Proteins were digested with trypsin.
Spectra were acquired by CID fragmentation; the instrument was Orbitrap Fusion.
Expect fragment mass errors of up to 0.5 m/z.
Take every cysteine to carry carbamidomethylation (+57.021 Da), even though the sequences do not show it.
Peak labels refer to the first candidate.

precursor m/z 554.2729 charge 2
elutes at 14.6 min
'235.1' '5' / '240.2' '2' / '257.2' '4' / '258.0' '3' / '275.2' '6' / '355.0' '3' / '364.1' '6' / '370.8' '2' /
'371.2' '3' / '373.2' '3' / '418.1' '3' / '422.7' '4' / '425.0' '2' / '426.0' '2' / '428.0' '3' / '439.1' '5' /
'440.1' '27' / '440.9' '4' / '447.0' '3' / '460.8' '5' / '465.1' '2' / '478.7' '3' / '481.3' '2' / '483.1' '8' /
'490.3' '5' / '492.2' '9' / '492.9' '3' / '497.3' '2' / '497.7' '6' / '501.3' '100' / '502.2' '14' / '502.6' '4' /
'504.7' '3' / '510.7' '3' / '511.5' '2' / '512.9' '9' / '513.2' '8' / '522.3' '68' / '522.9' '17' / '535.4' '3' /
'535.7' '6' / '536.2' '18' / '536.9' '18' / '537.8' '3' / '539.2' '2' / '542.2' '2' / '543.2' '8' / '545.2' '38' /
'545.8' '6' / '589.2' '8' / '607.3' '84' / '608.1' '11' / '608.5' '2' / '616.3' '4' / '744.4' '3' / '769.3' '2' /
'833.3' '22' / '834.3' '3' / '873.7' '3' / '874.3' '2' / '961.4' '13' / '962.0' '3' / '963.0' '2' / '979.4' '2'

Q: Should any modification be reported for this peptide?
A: Yes, namely oxidation on M2.

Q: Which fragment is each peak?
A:
275.2  y(2) +KK
501.3  y(4) +PE
616.3  y(5) +D
744.4  y(6) +K
235.1  b(2) +SM[Oxidation]
364.1  b(3) +E
492.2  b(4) +K
607.3  b(5) +D
833.3  b(7) +PE
961.4  b(8) +K
257.2  y(2)-18
589.2  b(5)-18
545.2  precursor-18^2+
502.2  y(4) isotope
608.1  b(5) isotope
834.3  b(7) isotope

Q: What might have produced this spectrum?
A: SM[Oxidation]EKDPEKK
Confidence in the match: 99%

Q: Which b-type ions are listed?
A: b2, b3, b4, b5, b7 and b8.

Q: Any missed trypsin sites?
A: 2, after K4 and K8.

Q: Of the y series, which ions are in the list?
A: y2, y4, y5 and y6.